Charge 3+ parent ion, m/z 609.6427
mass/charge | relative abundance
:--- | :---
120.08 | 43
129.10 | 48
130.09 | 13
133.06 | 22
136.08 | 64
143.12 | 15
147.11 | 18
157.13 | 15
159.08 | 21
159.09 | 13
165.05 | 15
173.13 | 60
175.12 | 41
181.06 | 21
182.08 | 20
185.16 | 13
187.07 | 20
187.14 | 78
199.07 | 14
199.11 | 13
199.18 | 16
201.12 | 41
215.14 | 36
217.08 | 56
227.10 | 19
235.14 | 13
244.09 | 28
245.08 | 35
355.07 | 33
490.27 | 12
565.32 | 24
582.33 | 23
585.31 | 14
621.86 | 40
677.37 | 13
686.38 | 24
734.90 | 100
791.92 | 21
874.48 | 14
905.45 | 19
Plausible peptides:
1. DENPELFQLRPAQNR [99%]
Modified residues: none
Calculated monoisotopic mass: 1825.9071 Da
Mass error: -0.5 ppm
Peptide ends: one end was not made by the enzyme
Residues the ladder does not order: D1-E2, F7-R10, P11-N14
Ions assigned: 734.90 y12(2+); 217.08 a2; 120.08 immonium F; 175.12 y1; 621.86 y10(2+); 245.08 b2; 565.32 y9(2+); 686.38 y11(2+); 791.92 y13(2+); 585.31 y5; 677.37 y11-H2O(2+); 490.27 y12(3+)

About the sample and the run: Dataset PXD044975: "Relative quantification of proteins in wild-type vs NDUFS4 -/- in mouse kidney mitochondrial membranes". Organism of origin: Mus musculus. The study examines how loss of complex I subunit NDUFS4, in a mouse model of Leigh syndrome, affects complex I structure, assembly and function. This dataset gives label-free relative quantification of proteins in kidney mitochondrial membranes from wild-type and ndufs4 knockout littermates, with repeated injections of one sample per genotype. Recorded for this sample: material: kidney mitochondrial membranes; genotype: wild type; health: healthy; time: age 4-5 weeks. Cleaved with trypsin. Peptides were fragmented with HCD and the spectra were recorded on Q Exactive HF.